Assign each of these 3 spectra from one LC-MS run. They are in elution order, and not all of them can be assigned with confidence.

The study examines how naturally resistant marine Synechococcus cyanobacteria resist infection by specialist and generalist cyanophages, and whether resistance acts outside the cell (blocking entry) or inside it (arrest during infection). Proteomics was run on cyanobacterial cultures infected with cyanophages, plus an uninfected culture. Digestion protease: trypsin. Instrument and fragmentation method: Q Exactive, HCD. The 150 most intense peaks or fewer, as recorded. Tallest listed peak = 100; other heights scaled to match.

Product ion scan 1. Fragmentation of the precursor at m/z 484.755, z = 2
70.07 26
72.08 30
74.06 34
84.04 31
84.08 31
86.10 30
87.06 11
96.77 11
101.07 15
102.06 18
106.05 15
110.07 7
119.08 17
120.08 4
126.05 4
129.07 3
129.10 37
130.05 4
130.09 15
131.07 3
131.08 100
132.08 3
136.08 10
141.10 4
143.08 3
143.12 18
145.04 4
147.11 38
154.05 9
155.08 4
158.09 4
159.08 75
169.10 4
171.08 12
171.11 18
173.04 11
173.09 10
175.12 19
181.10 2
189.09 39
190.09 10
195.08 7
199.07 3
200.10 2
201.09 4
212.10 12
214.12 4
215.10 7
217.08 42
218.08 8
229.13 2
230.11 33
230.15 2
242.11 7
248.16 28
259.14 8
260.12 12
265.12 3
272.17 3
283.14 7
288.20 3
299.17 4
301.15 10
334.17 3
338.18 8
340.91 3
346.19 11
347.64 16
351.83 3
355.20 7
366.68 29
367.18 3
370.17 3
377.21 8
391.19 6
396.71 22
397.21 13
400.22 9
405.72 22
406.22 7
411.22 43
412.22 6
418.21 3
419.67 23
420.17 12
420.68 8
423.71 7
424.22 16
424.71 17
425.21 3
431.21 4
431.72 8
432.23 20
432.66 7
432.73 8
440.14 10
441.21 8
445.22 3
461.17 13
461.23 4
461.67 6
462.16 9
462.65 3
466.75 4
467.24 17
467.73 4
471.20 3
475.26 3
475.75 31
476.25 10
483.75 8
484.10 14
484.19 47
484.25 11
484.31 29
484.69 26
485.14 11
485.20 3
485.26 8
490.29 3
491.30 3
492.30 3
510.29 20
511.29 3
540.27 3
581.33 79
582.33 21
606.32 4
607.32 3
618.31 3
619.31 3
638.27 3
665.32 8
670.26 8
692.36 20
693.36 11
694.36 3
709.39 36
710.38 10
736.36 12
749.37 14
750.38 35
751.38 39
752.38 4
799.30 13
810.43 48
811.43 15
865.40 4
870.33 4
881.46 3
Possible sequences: {"SATQAVYTK": 0.99}
Modified residues: none
Monoisotopic mass: 967.4975 Da
Marked peaks: 72.08 is imm(V); 74.06 is imm(T); 84.04 is imm(Q-NH3); 84.08 is imm(K-NH3); 101.07 is imm(Q); 129.10 is y1-H2O; 130.09 is y1-NH3; 131.08 is a2; 132.08 is a2 isotope; 136.08 is imm(Y); 143.12 is int(AV-CO); 147.11 is y1; 155.08 is int(AT-H2O); 159.08 is b2; 171.11 is int(AV); 173.09 is int(AT); 200.10 is int(QA); 212.10 is int(TQ-H2O); 230.11 is int(TQ); 230.15 is y2-H2O; 242.11 is b3-H2O; 248.16 is y2; 260.12 is b3; 265.12 is int(YT); 283.14 is int(ATQ-H2O); 299.17 is int(QAV); 301.15 is int(ATQ); 334.17 is int(AVY); 346.19 is y6-H2O++; 355.20 is y6++; 370.17 is b4-H2O; 396.71 is y7-H2O++; 400.22 is int(TQAV); 405.72 is y7++; 406.22 is y7++ isotope; 411.22 is y3; 412.22 is y3 isotope; 432.23 is y8-H2O++; 432.73 is y8-H2O++ isotope; 441.21 is b5-H2O; 475.75 is parent-H2O++; 510.29 is y4; 511.29 is y4 isotope; 540.27 is b6-H2O; 581.33 is y5; 582.33 is y5 isotope; 692.36 is y6-NH3; 709.39 is y6; 810.43 is y7; 811.43 is y7 isotope

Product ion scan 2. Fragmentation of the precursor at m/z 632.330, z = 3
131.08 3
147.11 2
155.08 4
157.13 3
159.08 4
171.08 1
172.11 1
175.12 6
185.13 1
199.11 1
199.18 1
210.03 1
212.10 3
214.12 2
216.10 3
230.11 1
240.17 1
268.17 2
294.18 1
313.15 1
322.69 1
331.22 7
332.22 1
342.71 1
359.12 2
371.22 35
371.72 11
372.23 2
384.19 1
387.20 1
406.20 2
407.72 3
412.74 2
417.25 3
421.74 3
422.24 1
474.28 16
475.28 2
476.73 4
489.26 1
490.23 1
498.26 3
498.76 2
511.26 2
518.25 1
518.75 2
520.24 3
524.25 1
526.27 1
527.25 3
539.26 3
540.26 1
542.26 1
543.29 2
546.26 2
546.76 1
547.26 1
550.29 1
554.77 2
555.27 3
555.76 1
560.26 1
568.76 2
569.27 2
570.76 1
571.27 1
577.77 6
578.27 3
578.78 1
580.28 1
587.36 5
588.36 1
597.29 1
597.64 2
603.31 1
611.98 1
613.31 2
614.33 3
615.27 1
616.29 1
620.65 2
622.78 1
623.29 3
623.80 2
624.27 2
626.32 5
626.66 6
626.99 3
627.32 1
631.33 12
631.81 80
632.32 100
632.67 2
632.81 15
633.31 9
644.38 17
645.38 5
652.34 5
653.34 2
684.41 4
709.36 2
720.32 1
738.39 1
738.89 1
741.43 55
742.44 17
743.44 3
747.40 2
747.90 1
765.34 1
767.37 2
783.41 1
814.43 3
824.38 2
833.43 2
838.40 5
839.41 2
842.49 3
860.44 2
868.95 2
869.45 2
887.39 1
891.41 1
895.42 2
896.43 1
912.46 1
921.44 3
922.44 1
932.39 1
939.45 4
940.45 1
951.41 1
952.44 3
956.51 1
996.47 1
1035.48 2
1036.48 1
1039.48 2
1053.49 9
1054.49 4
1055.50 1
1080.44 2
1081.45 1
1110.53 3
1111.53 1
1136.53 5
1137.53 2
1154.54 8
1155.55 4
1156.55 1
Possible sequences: {"ASATAHIGETNTPGLGGK[Carbamidomethyl]R": 0.75, "other": 0.25}
Marked peaks: 131.08 is a2; 155.08 is int(PG); 159.08 is b2; 172.11 is y2-NH3++; 175.12 is y1; 199.11 is int(TP); 212.10 is b3-H2O; 216.10 is int(TN); 230.11 is b3; 268.17 is int(PGL); 294.18 is y5++; 313.15 is b4-H2O; 322.69 is y6++; 371.22 is y7++; 371.72 is y7++ isotope; 372.23 is y7++ 2nd isotope; 384.19 is b5-H2O; 412.74 is y8-H2O++; 417.25 is y3; 421.74 is y8++; 422.24 is y8++ isotope; 474.28 is y4; 475.28 is y4 isotope; 511.26 is a6; 518.25 is b11-H2O++; 527.25 is b11++; 539.26 is b6; 540.26 is b6 isotope; 568.76 is b12-H2O++; 569.27 is b12-H2O++ isotope; 577.77 is b12++; 578.27 is b12++ isotope; 578.78 is b12++ 2nd isotope; 587.36 is y5; 613.31 is y12-H2O++; 626.32 is parent-H2O+++; 626.66 is parent-H2O+++ isotope; 626.99 is parent-H2O+++ 2nd isotope; 627.32 is parent-H2O+++ 3rd isotope; 644.38 is y6; 645.38 is y6 isotope; 652.34 is b7; 653.34 is b7 isotope; 709.36 is b8; 738.39 is y14-H2O++; 738.89 is y14-H2O++ isotope; 741.43 is y7; 742.44 is y7 isotope; 743.44 is y7 2nd isotope; 747.40 is y14++; 747.90 is y14++ isotope; 833.43 is y16++; 838.40 is b9; 839.41 is b9 isotope; 842.49 is y8; 860.44 is y17-NH3++; 868.95 is y17++; 869.45 is y17++ isotope; 912.46 is y18++; 921.44 is b10-H2O; 922.44 is b10-H2O isotope; 939.45 is b10; 940.45 is b10 isotope; 1035.48 is b11-H2O; 1036.48 is b11-H2O isotope; 1053.49 is b11; 1054.49 is b11 isotope; 1055.50 is b11 2nd isotope; 1136.53 is b12-H2O; 1137.53 is b12-H2O isotope; 1154.54 is b12; 1155.55 is b12 isotope; 1156.55 is b12 2nd isotope

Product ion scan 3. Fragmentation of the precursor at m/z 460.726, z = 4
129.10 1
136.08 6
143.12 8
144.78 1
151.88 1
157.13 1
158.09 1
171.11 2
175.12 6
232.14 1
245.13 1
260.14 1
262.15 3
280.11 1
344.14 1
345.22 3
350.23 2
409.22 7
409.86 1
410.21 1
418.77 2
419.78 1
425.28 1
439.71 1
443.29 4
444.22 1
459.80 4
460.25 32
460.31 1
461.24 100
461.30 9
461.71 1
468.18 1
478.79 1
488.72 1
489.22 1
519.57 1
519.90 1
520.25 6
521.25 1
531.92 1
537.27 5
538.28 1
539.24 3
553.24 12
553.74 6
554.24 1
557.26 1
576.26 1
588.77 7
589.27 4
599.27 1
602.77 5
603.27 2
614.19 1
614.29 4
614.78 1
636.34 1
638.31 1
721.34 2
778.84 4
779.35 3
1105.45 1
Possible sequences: {"GLIDDVPVEEVVQFSR + a potassium ion in place of a proton (+37.956 Da) (site open)": 0.90}
Marked peaks: 143.12 is a2; 158.09 is y1-NH3; 171.11 is b2; 175.12 is y1; 245.13 is y2-NH3; 260.14 is y4-H2O++; 262.15 is y2; 344.14 is int(IDD); 409.22 is y3; 520.25 is y4-NH3; 521.25 is y4-NH3 isotope; 537.27 is y4; 538.28 is y4 isotope; 614.29 is y10++; 614.78 is y10++ isotope; 636.34 is y5; 721.34 is y12++; 778.84 is y13++; 779.35 is y13++ isotope